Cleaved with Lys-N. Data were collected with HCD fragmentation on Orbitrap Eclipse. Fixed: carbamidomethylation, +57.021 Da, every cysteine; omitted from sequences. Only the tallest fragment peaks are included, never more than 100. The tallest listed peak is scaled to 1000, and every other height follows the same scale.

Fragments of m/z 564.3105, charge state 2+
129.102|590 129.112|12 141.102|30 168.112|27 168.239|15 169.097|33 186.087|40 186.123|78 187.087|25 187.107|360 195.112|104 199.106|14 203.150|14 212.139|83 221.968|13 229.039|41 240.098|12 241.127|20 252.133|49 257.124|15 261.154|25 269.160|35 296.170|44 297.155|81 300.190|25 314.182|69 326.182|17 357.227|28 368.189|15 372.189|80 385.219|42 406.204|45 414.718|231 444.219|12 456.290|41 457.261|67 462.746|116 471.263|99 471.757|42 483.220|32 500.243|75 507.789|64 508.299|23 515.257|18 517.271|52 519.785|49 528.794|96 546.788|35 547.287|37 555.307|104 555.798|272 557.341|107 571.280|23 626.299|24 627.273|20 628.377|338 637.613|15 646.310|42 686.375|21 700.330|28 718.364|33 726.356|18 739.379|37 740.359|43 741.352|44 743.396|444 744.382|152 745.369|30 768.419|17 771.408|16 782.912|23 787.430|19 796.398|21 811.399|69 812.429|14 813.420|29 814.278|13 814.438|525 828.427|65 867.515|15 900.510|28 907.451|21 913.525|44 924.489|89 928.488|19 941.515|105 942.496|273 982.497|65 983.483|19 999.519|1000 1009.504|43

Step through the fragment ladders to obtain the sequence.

Given a precursor m/z of 564.3105 and a charge of 2+, the neutral mass equals 1126.606 Da.

The y series goes from the C-terminus, and its starting value is water plus a proton (19.018):
y2 187.107: +168.089 = a gap, perhaps A + P
y3 300.190: +113.083 = L/I
y4 456.290: +156.100 = R
y5 557.341: +101.051 = T
y6 628.377: +71.036 = A
y7 743.396: +115.019 = maybe D
y8 814.438: +71.042 = A
y9 942.496: +128.058 = Q
y10 999.519: +57.023 = G
Subtract the last y ion from the whole peptide (MH+): 128.09 = K

b series, read from the N-terminus, beginning at a proton (1.007):
b2 186.123: +185.116 = a gap, perhaps G + K
b3 314.182: +128.059 = Q
b4 385.219: +71.037 = A
b5 500.243: +115.024 = maybe D
b6 571.280: +71.037 = A
b8 828.427: +257.147 = a gap, perhaps E + K, or R + T
b9 941.515: +113.088 = L/I
From the final b ion to the whole peptide (MH+ minus water): 168.09 = a gap, perhaps A + P

From these steps alone: KGQA<gap 115.024>ATRL<gap 168.089>. Read L as L or I.

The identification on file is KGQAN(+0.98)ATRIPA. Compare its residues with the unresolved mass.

115.024 Da is N(+0.98), whose residues add up to 115.027.
168.089 Da is PA, whose residues add up to 168.090.
Peptide mass: 1126.609 Da (calculated).

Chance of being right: 99%
Assignments: 187.107 is y2, 300.190 is y3, 456.290 is y4, 557.341 is y5, 628.377 is y6, 743.396 is y7, 814.438 is y8, 942.496 is y9, 471.757 is y9 2+, 999.519 is y10, 186.123 is b2, 314.182 is b3, 385.219 is b4, 500.243 is b5, 571.280 is b6, 828.427 is b8, 414.718 is b8 2+, 941.515 is b9, 471.263 is b9 2+, 519.785 is b10 2+, 982.497 is y10-NH3, 168.112 is b2-H2O, 169.097 is b2-NH3, 296.170 is b3-H2O, 297.155 is b3-NH3, 368.189 is b4-NH3, 483.220 is b5-NH3, 811.399 is b8-NH3, 406.204 is b8-NH3 2+, 924.489 is b9-NH3, 462.746 is b9-NH3 2+, 555.307 is p-H2O 2+, 555.798 is p-NH3 2+, 186.087 is internal-GQ, 257.124 is internal-GQA, 444.219 is internal-N(+0.98)ATR, 129.112 is immonium R